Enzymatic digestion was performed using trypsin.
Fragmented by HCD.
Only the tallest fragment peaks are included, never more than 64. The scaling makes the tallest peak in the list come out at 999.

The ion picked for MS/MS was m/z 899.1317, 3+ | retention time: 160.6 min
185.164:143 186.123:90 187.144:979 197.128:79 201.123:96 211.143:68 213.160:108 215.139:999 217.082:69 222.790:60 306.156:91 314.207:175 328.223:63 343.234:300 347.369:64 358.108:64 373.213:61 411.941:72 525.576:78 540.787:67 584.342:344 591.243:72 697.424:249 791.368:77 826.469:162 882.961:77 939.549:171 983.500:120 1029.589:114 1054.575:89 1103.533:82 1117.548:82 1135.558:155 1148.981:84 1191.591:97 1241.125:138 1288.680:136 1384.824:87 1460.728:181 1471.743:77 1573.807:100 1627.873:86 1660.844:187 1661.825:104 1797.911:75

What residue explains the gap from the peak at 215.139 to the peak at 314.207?
The observed gap, 99.068, agrees with the residue mass of valine (V), 99.068.

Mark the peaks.
y3 = 343.234, y6 = 584.342, y7 = 697.424, y8 = 826.469, y9 = 939.549, y10 = 1054.575, y12 = 1288.680, y14 = 1460.728, y15 = 1573.807, y16 = 1660.844, y17 = 1797.911, y19++ = 983.500, y23++ = 1191.591, y24++ = 1241.125, b2 = 215.139, b3 = 314.207, b2-H2O = 197.128, a2 = 187.144, LV-CO internal = 185.164, IS internal = 201.123, LV internal = 213.160, TD internal = 217.082, PAH internal = 306.156

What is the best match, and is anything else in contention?
TLVISTDPAHSLGDSFDIELGPSPVK
Confidence: 0.99

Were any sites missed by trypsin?
None.